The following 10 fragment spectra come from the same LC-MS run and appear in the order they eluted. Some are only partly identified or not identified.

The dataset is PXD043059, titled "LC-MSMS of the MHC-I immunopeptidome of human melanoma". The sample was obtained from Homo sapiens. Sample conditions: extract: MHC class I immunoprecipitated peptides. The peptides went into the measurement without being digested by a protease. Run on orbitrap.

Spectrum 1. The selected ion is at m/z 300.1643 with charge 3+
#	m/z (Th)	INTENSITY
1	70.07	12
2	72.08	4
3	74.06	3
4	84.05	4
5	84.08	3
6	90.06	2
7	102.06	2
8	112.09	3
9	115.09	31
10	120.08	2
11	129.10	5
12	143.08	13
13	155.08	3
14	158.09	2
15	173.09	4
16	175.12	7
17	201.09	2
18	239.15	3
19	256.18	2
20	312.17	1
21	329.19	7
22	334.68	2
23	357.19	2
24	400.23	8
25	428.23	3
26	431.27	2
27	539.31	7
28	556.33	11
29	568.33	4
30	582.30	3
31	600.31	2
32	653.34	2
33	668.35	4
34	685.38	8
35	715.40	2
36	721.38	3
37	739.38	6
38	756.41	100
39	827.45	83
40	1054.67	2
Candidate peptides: not identified

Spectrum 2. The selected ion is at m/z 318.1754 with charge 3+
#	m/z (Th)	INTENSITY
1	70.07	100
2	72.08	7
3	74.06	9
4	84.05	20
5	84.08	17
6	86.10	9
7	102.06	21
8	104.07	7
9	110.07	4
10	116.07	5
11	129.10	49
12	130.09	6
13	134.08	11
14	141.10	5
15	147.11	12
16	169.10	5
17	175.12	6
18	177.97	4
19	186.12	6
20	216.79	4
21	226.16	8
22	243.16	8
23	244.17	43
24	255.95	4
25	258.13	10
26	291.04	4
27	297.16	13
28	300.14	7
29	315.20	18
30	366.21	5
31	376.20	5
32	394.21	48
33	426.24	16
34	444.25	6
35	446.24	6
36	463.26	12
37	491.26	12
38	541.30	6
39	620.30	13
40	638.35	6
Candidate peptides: {"EGKPPEAPK": "near certain, 98%"}
Mods: none; Bond coverage: 6 of 8; Protein match: Methionine--tRNA ligase, cytoplasmic (MARS1, P56192); Taxon: Homo sapiens
Peak labels:
147.11	y_1
74.06	y_1 2+
244.17	y_2
315.20	y_3
444.25	y_4
541.30	y_5
638.35	y_6
129.10	y_1-H2O
130.09	y_1-NH3
226.16	y_2-H2O
426.24	y_4-H2O
297.16	b_3-H2O
394.21	b_4-H2O
491.26	b_5-H2O
620.30	b_6-H2O
102.06	a_1
141.10	int(AP-CO)
169.10	int(AP)
186.12	int(GK)
70.07	imm. P
84.05	imm. E-H2O
84.08	imm. K-NH3

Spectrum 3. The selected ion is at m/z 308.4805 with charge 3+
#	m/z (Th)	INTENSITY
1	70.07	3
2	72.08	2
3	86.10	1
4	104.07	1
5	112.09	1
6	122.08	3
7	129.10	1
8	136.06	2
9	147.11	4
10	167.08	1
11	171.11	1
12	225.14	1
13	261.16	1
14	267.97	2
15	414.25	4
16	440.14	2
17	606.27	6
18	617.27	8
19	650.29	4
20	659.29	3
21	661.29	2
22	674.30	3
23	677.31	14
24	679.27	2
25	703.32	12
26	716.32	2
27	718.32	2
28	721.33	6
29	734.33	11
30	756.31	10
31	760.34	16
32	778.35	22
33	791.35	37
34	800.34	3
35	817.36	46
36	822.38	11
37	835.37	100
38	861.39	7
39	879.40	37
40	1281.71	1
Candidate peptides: unassigned

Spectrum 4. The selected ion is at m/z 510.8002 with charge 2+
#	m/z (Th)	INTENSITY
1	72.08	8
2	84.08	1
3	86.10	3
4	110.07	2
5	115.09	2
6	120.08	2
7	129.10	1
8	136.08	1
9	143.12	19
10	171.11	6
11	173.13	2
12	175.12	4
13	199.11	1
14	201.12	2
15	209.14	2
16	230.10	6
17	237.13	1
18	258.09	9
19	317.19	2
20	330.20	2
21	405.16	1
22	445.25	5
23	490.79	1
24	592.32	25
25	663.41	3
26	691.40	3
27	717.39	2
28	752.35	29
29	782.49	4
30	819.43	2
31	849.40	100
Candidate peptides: unknown

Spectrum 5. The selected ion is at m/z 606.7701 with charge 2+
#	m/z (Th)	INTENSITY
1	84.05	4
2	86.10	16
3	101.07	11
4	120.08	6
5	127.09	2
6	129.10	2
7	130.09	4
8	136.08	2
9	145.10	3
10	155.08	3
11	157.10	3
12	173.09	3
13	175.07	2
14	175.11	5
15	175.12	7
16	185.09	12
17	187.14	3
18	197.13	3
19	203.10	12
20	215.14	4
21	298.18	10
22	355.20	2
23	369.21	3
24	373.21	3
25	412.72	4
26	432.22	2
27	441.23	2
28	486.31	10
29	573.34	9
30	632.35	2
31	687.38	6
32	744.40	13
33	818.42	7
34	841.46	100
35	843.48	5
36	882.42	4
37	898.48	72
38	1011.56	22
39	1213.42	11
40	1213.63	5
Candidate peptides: {"DSQGENM(ox)FLR": "long shot, 30%"}
Peak labels:
175.12	y_1
882.42	y_7
632.35	y_5-CH4SO
818.42	y_7-CH4SO
175.07	a_2
84.05	imm. E-H2O
86.10	imm. L/I
101.07	imm. Q
120.08	imm. F

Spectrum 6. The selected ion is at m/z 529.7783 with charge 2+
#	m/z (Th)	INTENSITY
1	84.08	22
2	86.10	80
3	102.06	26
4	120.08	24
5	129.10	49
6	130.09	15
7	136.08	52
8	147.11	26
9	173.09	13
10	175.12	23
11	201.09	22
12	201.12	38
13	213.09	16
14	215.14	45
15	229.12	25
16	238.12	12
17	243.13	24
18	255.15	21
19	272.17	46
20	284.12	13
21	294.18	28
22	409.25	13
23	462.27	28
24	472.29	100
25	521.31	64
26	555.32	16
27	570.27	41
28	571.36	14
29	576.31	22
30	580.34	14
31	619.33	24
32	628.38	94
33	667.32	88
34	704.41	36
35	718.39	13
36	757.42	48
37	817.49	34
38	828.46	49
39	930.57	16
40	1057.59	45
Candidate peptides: {"ETAEGVSLPR": "near certain, 99%"}
Mods: none; Bond coverage: 7 of 9
Peak labels:
175.12	y_1
272.17	y_2
472.29	y_4
571.36	y_5
628.38	y_6
757.42	y_7
828.46	y_8
255.15	y_2-NH3
213.09	b_2-H2O
284.12	b_3-H2O
102.06	a_1
86.10	imm. L/I
Probably co-isolated: ELIKNPAFK (2+), giving y_1 147.11, b_2 243.13, y_2 294.18, y_4 462.27, y_5 576.31, y_6 704.41, y_7 817.49, y_8 930.57

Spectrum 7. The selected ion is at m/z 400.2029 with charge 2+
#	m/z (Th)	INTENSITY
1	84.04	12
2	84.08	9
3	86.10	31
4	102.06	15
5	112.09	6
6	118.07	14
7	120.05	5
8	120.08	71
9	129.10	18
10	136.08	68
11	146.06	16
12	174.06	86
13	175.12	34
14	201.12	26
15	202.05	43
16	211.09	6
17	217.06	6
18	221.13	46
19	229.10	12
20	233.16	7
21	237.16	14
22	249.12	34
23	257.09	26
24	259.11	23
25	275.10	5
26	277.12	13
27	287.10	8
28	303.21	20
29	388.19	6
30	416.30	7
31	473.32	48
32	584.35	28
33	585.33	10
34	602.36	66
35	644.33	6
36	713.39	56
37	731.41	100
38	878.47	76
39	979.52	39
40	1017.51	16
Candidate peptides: not identified

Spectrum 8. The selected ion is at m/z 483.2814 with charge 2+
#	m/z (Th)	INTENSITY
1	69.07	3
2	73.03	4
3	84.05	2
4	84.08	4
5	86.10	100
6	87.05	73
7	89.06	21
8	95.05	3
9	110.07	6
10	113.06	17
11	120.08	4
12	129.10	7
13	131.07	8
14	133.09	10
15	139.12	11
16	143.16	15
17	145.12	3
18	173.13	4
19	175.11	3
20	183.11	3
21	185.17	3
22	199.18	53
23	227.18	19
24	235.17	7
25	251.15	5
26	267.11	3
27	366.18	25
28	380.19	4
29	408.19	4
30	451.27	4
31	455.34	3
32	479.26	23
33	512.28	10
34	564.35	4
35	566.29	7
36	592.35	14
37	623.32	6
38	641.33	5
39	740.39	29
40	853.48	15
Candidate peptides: none found

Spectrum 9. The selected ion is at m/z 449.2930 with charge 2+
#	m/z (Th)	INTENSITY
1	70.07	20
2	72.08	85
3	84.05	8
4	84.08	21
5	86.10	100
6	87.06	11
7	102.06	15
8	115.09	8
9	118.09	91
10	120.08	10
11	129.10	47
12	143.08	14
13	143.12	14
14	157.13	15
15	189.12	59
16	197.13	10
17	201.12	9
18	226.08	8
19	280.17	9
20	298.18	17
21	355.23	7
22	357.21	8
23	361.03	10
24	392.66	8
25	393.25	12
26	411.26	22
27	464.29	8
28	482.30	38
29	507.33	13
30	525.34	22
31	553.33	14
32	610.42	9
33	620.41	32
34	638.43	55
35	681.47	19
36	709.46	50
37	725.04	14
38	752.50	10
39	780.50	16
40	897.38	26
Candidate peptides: no peptide assigned

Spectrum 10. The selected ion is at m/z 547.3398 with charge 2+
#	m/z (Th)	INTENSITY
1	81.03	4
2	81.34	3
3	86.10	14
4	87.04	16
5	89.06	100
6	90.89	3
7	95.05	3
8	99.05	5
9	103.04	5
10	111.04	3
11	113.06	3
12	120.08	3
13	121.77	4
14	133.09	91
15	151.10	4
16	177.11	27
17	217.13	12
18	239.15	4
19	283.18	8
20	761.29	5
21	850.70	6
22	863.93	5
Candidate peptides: unassigned